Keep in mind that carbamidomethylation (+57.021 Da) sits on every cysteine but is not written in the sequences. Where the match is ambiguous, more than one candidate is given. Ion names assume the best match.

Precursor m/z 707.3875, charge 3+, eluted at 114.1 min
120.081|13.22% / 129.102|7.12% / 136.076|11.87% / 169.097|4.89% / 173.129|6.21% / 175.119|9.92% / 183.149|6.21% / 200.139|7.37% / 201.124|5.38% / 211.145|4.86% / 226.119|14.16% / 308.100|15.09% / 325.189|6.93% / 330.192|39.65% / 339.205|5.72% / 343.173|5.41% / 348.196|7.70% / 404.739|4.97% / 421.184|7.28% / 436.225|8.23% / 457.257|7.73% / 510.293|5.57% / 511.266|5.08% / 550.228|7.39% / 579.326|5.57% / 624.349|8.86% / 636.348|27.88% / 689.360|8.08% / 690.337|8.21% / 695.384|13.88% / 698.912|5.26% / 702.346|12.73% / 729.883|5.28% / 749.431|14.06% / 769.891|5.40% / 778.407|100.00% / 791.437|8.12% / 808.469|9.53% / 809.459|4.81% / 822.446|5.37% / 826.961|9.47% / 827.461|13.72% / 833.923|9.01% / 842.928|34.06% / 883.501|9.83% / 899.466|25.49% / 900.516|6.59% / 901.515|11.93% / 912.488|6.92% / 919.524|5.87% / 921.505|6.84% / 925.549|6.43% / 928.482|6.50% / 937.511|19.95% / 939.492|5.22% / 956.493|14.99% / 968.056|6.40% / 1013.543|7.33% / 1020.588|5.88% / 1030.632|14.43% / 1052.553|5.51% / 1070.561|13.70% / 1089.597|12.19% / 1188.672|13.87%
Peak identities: immonium Y 136.076 | y1 175.119 | b3 343.173 | b7++ 348.196 | b8++ 404.739 | b5 511.266 | y5 579.326 | b6 624.349 | y6 636.348 | b7 695.384 | y7 749.431 | b8-NH3 791.437 | b8 808.469 | y8 912.488 | b9 937.511 | y9 1013.543 | y10-H2O 1052.553 | y10 1070.561 | b11-H2O 1089.597
Candidates:
#1 RADPALALELGTYLGYGALR (almost certain, 99%)
Theoretical neutral mass: 2119.1426 Da | Explained intensity: 27% | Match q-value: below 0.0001 | Protein match: Probable O-methyltransferase Rv1703c (Rv1703c, L0TAD5) | Protein's organism: Mycobacterium tuberculosis | Stretches of unproven order: R1-D3, P4-A5, Y16-L19

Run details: Material from Mycobacterium tuberculosis H37Rv was analysed. Digestion: trypsin. Recorded on Orbitrap Eclipse.